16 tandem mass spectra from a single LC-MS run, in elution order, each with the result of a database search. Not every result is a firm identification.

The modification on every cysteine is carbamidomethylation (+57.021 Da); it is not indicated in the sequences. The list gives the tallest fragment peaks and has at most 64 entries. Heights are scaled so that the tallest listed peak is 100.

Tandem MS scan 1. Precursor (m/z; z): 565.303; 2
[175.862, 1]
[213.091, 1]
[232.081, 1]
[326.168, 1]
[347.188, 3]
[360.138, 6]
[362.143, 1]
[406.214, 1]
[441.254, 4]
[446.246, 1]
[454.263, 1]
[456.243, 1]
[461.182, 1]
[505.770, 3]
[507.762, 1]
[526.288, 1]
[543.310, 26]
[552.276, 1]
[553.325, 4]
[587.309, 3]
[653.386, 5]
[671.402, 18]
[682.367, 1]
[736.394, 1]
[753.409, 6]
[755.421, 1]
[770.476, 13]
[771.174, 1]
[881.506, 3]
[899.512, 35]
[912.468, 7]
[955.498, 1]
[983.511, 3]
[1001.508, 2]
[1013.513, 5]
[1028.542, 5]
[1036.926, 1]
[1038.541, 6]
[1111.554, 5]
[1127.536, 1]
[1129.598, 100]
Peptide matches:
- TEEVKPVEAK (0.90)
Matched intensity: 84%
Order not shown by the fragments: P6-V7
Fragment ions: b_2-H2O = 213.09; PVE internal = 326.17; y_3 = 347.19; b_3 = 360.14; y_8-H2O(2+) = 441.25; EVKP internal = 454.26; y_9-H2O(2+) = 505.77; y_5-NH3 = 526.29; y_5 = 543.31; b_5 = 587.31; y_6-H2O = 653.39; y_6 = 671.40; y_7 = 770.48; y_8-H2O = 881.51; y_8 = 899.51; b_8 = 912.47; a_9 = 955.50; b_9 = 983.51; y_9 = 1028.54; precursor = 1129.60

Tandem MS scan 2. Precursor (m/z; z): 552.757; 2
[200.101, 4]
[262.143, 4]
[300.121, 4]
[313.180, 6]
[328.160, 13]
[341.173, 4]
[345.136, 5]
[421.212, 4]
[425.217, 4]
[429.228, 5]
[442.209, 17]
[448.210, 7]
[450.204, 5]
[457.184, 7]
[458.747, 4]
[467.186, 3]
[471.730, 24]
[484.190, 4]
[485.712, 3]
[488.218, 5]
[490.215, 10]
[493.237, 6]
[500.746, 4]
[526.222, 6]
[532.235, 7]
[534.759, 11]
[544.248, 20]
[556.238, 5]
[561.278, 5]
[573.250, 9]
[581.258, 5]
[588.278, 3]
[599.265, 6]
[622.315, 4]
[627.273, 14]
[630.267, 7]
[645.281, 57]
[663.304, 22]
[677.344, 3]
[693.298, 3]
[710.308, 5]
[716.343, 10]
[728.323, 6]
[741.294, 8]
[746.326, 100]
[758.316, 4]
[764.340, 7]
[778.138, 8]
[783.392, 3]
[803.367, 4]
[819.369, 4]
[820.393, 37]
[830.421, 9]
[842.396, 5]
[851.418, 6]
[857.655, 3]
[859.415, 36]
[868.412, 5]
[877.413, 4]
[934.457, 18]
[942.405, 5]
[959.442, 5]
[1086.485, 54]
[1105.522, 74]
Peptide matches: no confident match

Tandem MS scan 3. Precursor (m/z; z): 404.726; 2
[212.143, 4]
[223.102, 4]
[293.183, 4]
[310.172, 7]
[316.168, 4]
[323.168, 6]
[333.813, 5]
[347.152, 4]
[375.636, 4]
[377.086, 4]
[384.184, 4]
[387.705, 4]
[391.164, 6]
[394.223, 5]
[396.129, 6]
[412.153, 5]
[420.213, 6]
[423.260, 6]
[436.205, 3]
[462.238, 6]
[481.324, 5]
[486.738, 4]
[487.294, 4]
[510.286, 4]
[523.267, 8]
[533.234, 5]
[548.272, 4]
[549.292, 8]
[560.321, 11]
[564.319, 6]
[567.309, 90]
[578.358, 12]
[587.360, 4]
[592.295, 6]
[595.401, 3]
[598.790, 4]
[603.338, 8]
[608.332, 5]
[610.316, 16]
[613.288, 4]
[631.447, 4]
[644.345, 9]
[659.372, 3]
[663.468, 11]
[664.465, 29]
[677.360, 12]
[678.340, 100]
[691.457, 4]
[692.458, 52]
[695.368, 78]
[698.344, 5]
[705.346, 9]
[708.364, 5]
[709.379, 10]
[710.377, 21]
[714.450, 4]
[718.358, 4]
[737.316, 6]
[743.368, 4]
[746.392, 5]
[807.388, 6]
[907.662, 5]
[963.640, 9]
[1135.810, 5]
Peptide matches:
- LQGSLYK (0.90)
Matched intensity: 44%
Species: Periconia digitata
Order not shown by the fragments: Y6-K7
Fragment ions: y_2 = 310.17; y_3 = 423.26; y_4 = 510.29; y_5-H2O = 549.29; y_5 = 567.31; b_6-H2O = 644.35; y_6-H2O = 677.36; y_6-NH3 = 678.34; y_6 = 695.37

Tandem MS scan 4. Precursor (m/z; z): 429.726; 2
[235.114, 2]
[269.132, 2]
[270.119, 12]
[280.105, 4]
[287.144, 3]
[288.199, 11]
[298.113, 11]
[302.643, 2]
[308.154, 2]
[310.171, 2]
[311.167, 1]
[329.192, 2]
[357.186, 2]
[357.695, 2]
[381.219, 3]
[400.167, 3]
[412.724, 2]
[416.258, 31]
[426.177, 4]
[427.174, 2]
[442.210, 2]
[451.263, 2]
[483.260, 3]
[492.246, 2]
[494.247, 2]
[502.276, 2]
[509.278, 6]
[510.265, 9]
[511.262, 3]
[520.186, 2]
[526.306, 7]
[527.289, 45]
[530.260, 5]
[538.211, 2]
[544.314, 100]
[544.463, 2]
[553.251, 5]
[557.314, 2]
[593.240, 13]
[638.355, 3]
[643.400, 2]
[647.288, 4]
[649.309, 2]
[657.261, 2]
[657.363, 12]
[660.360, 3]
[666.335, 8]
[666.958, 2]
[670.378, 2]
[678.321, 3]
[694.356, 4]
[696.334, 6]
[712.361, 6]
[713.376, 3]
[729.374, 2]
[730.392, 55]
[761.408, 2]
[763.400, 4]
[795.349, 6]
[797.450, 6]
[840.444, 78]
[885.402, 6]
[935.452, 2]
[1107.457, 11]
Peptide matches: none found

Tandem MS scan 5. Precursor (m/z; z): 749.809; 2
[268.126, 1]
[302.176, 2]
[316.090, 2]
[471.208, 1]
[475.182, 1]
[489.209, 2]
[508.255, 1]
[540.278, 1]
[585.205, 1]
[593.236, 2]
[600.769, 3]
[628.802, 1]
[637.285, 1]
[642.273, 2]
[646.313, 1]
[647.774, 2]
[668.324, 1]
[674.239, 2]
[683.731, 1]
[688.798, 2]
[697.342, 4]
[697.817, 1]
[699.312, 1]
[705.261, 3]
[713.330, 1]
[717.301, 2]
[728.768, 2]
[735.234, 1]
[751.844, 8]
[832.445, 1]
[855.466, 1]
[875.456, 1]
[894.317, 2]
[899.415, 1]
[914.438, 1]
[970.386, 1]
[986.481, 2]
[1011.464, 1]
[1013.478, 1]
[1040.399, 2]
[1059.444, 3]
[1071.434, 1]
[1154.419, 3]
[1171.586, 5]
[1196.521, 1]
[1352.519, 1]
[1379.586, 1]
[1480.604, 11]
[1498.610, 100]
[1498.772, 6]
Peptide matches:
- TNSHCEYFDPTK (0.85)
Matched intensity: 5%
Species: Periconia digitata
Order not shown by the fragments: T1-N2, S3-H4, E6-D9, P10-T11
Fragment ions: y_10(2+) = 642.27; y_7 = 899.42; y_8 = 1059.44; b_9 = 1154.42; b_11 = 1352.52

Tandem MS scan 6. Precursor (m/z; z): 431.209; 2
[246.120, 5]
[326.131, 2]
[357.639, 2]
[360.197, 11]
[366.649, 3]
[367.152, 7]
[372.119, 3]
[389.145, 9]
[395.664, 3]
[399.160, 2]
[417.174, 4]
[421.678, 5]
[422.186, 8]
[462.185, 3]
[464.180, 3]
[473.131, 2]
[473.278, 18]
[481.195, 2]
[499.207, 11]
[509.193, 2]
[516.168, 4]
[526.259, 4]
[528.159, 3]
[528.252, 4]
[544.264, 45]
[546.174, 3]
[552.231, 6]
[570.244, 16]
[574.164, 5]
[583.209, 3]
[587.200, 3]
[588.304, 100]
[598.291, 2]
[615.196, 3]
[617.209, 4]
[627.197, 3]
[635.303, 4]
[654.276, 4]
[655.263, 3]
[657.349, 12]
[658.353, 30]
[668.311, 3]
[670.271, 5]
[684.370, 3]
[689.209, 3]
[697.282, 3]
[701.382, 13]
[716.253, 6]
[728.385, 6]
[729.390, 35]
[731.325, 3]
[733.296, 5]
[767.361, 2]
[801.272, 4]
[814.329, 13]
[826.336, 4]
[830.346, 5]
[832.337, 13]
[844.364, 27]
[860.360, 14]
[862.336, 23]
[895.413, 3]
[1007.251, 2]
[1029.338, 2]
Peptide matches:
- CIDLGQR (0.65)
Fragment ions: y_3 = 360.20; b_3 = 389.15; y_4 = 473.28; y_5 = 588.30; y_6 = 701.38

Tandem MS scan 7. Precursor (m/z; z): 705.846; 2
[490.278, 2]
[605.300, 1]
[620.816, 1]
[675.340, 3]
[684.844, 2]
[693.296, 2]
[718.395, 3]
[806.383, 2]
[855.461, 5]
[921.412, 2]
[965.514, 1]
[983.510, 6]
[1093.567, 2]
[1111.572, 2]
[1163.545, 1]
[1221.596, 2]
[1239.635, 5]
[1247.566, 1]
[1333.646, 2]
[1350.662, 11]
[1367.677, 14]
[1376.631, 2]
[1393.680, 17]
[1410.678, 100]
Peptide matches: unassigned

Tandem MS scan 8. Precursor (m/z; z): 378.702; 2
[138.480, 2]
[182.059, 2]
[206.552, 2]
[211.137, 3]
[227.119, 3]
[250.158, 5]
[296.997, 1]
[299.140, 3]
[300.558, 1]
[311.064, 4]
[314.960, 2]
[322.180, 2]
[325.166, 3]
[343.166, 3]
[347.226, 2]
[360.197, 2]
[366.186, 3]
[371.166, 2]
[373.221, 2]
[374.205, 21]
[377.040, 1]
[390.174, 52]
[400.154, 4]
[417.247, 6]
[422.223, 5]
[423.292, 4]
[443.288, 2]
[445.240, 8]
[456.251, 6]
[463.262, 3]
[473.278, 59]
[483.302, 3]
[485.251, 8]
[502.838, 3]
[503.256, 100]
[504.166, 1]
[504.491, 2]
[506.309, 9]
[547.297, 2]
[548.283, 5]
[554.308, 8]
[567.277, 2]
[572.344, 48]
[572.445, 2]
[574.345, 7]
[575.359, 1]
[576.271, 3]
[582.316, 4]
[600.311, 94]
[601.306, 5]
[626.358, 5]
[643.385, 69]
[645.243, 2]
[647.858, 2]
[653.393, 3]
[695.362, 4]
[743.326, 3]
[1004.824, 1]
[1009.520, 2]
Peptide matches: unidentified

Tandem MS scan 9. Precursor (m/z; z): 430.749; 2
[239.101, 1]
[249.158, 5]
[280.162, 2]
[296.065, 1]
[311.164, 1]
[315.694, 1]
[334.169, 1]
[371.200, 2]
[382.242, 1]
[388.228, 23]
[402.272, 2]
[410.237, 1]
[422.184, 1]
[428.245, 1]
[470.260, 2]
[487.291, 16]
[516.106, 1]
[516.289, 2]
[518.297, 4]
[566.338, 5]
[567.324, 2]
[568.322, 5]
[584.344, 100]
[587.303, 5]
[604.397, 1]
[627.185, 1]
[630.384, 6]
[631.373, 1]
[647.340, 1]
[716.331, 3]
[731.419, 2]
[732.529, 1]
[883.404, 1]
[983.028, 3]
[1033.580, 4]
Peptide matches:
- YLPVGGVR (0.75)
Fragment ions: a_2 = 249.16; y_4-NH3 = 371.20; y_4 = 388.23; PVGGV internal = 410.24; y_5 = 487.29; y_6-NH3 = 567.32; y_6 = 584.34

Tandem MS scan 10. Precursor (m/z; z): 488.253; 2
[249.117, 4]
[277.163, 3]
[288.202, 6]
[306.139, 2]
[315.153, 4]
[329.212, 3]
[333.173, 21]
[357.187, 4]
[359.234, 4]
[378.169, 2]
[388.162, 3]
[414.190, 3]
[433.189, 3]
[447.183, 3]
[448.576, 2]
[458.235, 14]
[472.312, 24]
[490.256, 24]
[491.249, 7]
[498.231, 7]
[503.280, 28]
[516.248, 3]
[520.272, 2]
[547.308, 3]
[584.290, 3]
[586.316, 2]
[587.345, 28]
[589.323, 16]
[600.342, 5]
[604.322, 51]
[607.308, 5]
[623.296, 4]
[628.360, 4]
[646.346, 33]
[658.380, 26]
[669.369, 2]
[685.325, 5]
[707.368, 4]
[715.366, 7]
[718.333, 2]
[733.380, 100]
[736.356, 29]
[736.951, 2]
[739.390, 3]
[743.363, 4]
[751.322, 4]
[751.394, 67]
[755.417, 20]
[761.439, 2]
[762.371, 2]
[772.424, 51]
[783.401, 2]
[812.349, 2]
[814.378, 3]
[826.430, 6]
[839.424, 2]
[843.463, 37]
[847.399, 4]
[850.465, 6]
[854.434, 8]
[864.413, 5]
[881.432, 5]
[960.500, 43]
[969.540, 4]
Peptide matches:
- MANADIAIR at M+1 (0.90)
Matched intensity: 23%
Order not shown by the fragments: I8-R9
Fragment ions: y_2 = 288.20; y_3 = 359.23; b_4 = 388.16; y_4 = 472.31; y_5 = 587.35; y_6 = 658.38; y_7 = 772.42; y_8-NH3 = 826.43; y_8 = 843.46

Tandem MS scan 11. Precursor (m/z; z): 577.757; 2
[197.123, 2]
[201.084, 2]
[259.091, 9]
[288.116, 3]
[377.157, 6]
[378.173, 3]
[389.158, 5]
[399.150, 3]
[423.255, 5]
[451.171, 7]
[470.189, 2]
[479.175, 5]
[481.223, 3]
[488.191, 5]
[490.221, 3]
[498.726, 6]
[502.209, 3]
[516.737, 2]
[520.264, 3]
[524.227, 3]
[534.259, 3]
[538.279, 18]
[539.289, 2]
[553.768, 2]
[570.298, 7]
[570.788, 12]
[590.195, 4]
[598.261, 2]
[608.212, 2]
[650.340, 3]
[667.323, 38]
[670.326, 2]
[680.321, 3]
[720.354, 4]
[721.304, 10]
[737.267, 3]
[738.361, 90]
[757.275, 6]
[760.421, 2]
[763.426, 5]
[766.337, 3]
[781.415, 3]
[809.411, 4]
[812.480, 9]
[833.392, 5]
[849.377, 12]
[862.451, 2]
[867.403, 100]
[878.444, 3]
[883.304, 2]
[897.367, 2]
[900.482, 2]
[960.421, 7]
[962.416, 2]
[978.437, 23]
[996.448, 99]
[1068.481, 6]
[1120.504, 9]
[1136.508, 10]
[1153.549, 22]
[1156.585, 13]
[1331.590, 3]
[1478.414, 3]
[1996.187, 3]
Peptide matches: no peptide assigned

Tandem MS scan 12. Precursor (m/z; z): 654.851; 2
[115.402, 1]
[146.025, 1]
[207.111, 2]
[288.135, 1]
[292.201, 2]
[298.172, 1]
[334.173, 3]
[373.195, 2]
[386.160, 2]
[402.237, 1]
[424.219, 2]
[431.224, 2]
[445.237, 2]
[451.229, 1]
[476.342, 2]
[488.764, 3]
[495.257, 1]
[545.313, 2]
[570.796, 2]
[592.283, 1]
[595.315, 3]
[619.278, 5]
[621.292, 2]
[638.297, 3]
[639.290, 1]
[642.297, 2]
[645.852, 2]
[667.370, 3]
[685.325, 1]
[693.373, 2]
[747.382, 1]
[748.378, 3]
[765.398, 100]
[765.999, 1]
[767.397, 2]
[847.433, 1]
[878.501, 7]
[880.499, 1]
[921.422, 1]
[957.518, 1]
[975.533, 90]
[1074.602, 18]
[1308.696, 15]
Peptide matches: unidentified

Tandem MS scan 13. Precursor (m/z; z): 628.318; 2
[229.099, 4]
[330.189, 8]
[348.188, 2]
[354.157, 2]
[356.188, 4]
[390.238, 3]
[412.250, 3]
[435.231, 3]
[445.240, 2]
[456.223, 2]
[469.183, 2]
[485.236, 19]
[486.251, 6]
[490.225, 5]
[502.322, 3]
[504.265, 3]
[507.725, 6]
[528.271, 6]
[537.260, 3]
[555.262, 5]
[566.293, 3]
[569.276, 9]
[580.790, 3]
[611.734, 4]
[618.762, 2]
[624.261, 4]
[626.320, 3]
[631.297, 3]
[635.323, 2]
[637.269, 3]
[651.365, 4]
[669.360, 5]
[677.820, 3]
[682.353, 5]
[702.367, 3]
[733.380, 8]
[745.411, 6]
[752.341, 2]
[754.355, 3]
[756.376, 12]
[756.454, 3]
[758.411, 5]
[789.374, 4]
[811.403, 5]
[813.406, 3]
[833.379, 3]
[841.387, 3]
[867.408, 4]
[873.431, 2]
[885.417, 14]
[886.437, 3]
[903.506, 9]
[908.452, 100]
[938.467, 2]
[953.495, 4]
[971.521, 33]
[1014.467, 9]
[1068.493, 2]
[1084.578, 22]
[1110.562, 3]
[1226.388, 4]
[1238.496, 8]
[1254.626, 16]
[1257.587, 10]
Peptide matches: unidentified

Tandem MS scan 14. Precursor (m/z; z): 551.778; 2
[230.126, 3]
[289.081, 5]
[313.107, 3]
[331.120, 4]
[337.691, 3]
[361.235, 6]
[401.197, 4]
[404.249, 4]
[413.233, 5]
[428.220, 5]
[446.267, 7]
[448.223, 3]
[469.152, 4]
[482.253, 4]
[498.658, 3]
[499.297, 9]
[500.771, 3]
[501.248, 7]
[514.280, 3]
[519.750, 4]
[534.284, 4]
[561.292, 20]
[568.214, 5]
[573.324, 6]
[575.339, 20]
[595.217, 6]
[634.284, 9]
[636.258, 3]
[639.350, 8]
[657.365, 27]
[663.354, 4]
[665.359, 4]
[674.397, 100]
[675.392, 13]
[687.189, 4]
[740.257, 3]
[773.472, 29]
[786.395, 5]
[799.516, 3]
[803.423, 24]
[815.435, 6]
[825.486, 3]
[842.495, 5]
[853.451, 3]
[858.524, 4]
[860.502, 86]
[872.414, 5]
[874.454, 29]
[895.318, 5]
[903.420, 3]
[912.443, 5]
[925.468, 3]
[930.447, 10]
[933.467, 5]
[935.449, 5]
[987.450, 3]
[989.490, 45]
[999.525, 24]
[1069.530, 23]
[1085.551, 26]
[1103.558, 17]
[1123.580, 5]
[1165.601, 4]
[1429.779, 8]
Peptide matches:
- IDAELDASLR (0.85)
Matched intensity: 19%
Species: Periconia digitata
Order not shown by the fragments: A7-R10
Fragment ions: y_6(2+) = 337.69; y_4 = 446.27; y_5 = 561.29; y_7-NH3 = 786.40; y_7 = 803.42; y_8 = 874.45; y_9 = 989.49

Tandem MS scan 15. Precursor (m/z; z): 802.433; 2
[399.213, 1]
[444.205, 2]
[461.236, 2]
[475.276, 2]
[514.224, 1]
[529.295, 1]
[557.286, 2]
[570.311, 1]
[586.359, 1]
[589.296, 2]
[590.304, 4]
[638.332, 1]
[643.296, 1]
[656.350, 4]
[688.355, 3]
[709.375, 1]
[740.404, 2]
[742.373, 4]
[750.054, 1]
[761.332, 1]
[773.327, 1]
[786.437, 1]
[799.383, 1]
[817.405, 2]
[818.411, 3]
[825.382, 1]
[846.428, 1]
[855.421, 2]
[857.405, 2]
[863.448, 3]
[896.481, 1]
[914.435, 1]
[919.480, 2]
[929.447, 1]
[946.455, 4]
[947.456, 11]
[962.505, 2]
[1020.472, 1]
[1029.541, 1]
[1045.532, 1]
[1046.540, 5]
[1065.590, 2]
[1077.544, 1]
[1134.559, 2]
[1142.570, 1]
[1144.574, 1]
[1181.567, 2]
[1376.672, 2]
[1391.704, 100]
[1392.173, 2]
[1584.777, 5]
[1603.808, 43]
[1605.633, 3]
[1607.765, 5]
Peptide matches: unidentified

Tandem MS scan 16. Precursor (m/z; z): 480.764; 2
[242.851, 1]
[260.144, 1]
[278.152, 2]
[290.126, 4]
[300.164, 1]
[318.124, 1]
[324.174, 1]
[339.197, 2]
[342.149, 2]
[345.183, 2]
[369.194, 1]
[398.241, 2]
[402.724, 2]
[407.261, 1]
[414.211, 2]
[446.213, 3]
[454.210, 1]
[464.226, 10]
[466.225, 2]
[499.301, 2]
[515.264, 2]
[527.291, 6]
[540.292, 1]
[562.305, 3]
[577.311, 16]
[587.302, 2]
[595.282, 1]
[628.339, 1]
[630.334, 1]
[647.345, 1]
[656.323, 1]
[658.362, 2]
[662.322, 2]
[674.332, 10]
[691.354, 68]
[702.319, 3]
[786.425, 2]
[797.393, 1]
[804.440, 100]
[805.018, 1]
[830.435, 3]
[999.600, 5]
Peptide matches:
- GVLNLWMK (0.95)
Matched intensity: 79%
Species: Periconia digitata
Order not shown by the fragments: G1-V2, M7-K8
Fragment ions: y_2 = 278.15; WM internal = 318.12; y_6(2+) = 402.72; NLW internal = 414.21; y_3 = 464.23; LNLW internal = 527.29; y_4 = 577.31; y_5-NH3 = 674.33; y_5 = 691.35; b_7-NH3 = 797.39; y_6 = 804.44

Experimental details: Taxonomy: Periconia digitata. The sample: strain: Y3 (CNCM I-4278); material: mycelium. Protease used: trypsin. Instrument used: timsTOF Pro.